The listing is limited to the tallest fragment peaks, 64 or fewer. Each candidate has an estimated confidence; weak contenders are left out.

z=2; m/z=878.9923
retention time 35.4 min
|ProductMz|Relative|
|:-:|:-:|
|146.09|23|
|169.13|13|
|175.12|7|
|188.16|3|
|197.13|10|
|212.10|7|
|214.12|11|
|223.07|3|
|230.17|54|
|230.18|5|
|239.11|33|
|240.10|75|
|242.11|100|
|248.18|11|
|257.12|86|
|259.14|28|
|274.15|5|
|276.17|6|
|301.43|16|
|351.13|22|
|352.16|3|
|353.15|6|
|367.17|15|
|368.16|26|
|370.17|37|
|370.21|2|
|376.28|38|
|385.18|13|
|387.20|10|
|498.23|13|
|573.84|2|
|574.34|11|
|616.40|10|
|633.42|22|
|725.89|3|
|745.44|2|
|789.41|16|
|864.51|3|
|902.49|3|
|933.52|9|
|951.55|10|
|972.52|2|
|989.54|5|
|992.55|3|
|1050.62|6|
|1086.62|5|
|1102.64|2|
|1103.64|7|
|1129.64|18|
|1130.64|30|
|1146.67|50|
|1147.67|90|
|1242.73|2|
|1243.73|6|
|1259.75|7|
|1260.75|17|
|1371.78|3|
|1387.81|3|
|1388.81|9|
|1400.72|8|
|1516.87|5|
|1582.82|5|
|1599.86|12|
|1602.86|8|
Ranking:
#1 [+42.0106]-AQQQLPVSTETRK[+229.1629] (secure)
Mods: acetylation on the N-terminus and a TMT 6/10/11-plex tag on K13
Chemical formula: C72[13C]4H130N21[15N]O25
Intensity explained: 38%
Backbone bonds with an ion: 6 of 12
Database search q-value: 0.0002
Source protein: Dedicator of cytokinesis 9 (Dock9, E9QMR2)
Protein positions: 2-14
Observed mass: 1755.970 Da
Stretches of unproven order: A1-Q2, P6-E10, T11-R12
Annotated peaks: y1 376.28, y3 633.42, y8 1146.67, y8(2+) 573.84, y9 1259.75, y10 1387.81, b2 242.11, b3 370.17, b4 498.23, y3-NH3 616.40, y4-NH3 745.44, y6-NH3 933.52, y8-NH3 1129.64, y9-NH3 1242.73, b3-H2O 352.16, b3-NH3 353.15, a2 214.12, int(QQL) 370.21, int(QQQ) 385.18, int(ETR) 387.20, whole tag 230.17

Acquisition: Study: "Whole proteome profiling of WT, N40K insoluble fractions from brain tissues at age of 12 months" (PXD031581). Species sampled: Mus musculus. Conditions of this sample: run type: fraction series; material: hippocampus; time: 12 months of age; extract: RIPA-insoluble fraction (8 M urea, 2% SDS); tmt mix: wild type and N40K transgenic; fraction: 28. Enzyme used for proteolysis: trypsin. The mass spectrometer used was Q Exactive HF, with HCD as the fragmentation method.